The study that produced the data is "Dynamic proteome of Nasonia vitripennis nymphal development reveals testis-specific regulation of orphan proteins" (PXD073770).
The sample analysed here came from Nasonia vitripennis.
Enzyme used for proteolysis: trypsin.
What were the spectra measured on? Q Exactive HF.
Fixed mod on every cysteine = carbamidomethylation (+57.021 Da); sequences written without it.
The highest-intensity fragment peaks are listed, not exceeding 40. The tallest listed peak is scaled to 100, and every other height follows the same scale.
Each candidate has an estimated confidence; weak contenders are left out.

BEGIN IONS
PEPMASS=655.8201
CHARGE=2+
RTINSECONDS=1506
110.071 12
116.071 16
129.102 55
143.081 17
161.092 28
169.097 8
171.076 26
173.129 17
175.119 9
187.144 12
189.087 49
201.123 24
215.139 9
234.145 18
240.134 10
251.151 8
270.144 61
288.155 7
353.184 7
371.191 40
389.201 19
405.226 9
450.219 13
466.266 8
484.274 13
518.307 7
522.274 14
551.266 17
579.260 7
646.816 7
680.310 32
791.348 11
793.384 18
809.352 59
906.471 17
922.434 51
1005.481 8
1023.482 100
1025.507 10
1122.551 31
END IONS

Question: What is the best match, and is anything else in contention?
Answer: STVTIEETSEKS
Confidence: near certain

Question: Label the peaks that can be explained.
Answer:
m/z 234.145: y2
m/z 450.219: y4
m/z 551.266: y5
m/z 680.310: y6
m/z 809.352: y7
m/z 922.434: y8
m/z 1023.482: y9
m/z 1122.551: y10
m/z 189.087: b2
m/z 288.155: b3
m/z 389.201: b4
m/z 791.348: y7-H2O
m/z 1005.481: y9-H2O
m/z 171.076: b2-H2O
m/z 270.144: b3-H2O
m/z 371.191: b4-H2O
m/z 484.274: b5-H2O
m/z 161.092: a2
m/z 646.816: precursor-H2O^2
m/z 173.129: internal TV-CO
m/z 187.144: internal TI-CO
m/z 201.123: internal TV
m/z 215.139: internal TI

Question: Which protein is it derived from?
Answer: Translocator protein (100120467, A0A7M7G991), residues 163 to 174.

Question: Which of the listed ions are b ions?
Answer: b2, b3 and b4.

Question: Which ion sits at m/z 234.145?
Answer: Ion: y2. m/z: 234.145. Corresponds to the last 2 residues (KS), charge 1+.